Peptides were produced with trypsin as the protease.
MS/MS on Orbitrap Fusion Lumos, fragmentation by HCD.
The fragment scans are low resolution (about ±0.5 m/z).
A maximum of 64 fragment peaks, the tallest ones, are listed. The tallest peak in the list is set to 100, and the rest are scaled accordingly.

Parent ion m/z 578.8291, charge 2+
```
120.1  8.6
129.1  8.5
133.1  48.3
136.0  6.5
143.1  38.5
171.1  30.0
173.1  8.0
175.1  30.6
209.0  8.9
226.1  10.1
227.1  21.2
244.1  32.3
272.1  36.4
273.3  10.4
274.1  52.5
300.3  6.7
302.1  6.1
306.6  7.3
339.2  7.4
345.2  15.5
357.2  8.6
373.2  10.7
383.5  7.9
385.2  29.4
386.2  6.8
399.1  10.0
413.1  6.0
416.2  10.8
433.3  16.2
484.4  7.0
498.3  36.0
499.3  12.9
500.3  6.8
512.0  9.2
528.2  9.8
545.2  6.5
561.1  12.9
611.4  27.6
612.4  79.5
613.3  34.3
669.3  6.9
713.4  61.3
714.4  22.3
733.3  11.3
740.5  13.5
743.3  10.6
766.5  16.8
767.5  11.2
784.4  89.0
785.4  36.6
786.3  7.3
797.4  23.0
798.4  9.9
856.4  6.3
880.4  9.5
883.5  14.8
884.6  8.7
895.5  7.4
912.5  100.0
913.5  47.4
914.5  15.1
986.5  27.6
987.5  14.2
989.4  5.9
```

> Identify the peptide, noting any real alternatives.
GLCVATPVQLR
Conf.: near certain

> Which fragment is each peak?
a(2)+ (143.1); b(2)+ (171.1); y(1)+ (175.1); b(3)+ (274.1); y(5)++ (306.6); a(4)+ (345.2); y(6)++ (357.2); b(4)+ (373.2); y(3)-NH3+ (399.1); y(3)+ (416.2); b(6)+ (545.2); y(5)+ (612.4); y(5)+ 13C (613.3); y(6)+ (713.4); y(6)+ 13C (714.4); y(7)-H2O+ (766.5); y(7)+ (784.4); y(7)+ 13C (785.4); y(8)+ (883.5); y(8)+ 13C (884.6); y(9)+ (986.5); y(9)+ 13C (987.5)

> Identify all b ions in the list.
b2, b3, b4 and b6.

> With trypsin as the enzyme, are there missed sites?
No site was missed.

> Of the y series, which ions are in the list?
y1, y3, y5, y6, y7, y8 and y9.